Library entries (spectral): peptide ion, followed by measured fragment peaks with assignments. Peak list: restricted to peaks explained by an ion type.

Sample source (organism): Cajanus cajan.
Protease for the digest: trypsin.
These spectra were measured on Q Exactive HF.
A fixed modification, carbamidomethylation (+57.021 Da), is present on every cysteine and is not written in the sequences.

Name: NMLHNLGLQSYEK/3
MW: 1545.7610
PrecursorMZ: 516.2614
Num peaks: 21
130.087 29 y1-NH3
136.076 100 immonium Y
147.113 50 y1
218.096 26 a2
258.145 49 y2-H2O
276.155 30 y2
365.192 24 int(LHN)
439.220 36 y3
496.235 22 b4
526.252 92 y4
594.805 17 y10++
610.275 17 b5
636.296 29 y5-H2O
637.283 67 y5-NH3
654.310 52 y5
763.352 32 b7-NH3
767.395 28 y6
780.381 30 b7
824.416 44 y7
937.498 20 y8
1051.540 35 y9
P(correct): 99%

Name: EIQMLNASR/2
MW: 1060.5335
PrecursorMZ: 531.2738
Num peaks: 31
158.092 7 y1-NH3
175.119 22 y1
186.088 3 int(NA)
215.139 64 a2
225.123 22 b2-H2O
228.134 7 int(LN)
242.150 6 int(IQ)
243.134 6 b2
245.122 7 y2-NH3
260.106 3 int(QM)
262.151 10 y2
316.161 4 y3-NH3
333.188 18 y3
353.182 56 b3-H2O
359.174 5 int(MLN)
371.192 9 b3
373.190 2 int(IQM)
401.205 28 y7-H2O++
429.220 2 y4-H2O
430.204 18 y4-NH3
447.231 61 y4
484.221 2 b4-H2O
542.303 2 y5-H2O
543.288 8 y5-NH3
560.315 82 y5
673.344 2 y6-H2O
674.327 5 y6-NH3
691.355 100 y6
801.404 10 y7-H2O
802.387 27 y7-NH3
819.414 73 y7
P(correct): 99%

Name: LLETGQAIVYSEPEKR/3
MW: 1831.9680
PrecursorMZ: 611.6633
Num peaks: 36
136.076 17 immonium Y
157.133 8 int(AI-CO)
159.077 4 int(TG)
175.119 18 y1
185.129 9 int(AI)
186.087 14 int(GQ)
199.181 69 a2
215.139 7 int(LE-CO)
227.102 4 int(EP)
227.175 18 b2
243.134 5 int(LE)
257.124 11 int(GQA)
269.124 4 int(TGQ-H2O)
287.135 21 int(TGQ)
303.214 16 y2
355.197 6 int(PEK)
358.172 12 int(TGQA)
370.209 4 int(GQAI)
504.261 5 y8++
512.283 6 y4-NH3
529.309 42 y4
560.804 4 y9++
658.351 9 y5
688.863 4 y12++
713.383 4 b7
739.386 4 y13++
745.384 42 y6
795.399 4 y14-NH3++
803.909 4 y14++
891.425 4 y7-NH3
908.447 89 y7
990.491 4 y8-NH3
1007.516 100 y8
1120.600 41 y9
1191.636 32 y10
1376.712 4 y12
P(correct): 99%

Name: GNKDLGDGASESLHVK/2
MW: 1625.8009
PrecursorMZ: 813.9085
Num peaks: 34
147.113 5 y1
172.072 6 b2
201.122 5 int(SL)
209.140 5 int(HV-CO)
237.135 23 int(HV)
246.181 9 y2
282.157 6 b3-H2O
283.140 26 b3-NH3
357.213 5 int(KDL)
383.240 50 y3
397.183 17 b4-H2O
398.167 17 b4-NH3
415.194 64 b4
437.254 5 int(SLHV)
496.326 5 y4
500.284 6 a5
511.251 15 b5-NH3
528.276 28 b5
583.356 17 y5
682.317 23 b7-H2O
691.323 28 b14++
700.327 16 b7
728.373 21 y14++
799.430 21 y7
805.396 18 precursor-NH3++
870.471 7 y8
927.490 65 y9
1042.517 27 y10
1081.526 8 y11-H2O
1099.538 100 y11
1212.620 65 y12
1244.575 18 b13
1327.650 54 y13
1381.631 7 b14
P(correct): 99%

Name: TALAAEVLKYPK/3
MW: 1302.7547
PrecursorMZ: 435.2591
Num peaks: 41
130.087 8 y1-NH3
136.076 8 immonium Y
143.082 16 int(AA)
145.097 100 a2
147.113 19 y1
155.082 5 b2-H2O
157.134 47 int(AL-CO)
173.092 53 b2
185.129 39 int(AL)
201.087 20 int(AE)
201.124 6 int(EV-CO)
226.155 13 y2-H2O
229.118 3 int(EV)
242.186 17 int(LK)
244.166 58 y2
256.166 13 int(ALA)
261.124 2 int(YP)
272.124 18 int(AAE)
292.166 3 int(KY)
300.155 27 int(AEV)
341.255 4 int(VLK)
357.213 3 b4
371.193 7 int(AAEV)
374.242 2 y6++
385.209 5 int(LAAE)
389.220 6 y3-H2O
405.251 9 int(LKY)
407.229 33 y3
413.240 9 int(AEVL)
429.757 11 y7-H2O++
438.764 6 y7++
474.283 11 y8++
504.319 19 int(VLKY)
509.801 15 y9++
535.325 20 y4
648.408 32 y5
747.478 20 y6
858.513 6 y7-H2O
876.519 18 y7
947.556 20 y8
1018.596 13 y9
P(correct): 99%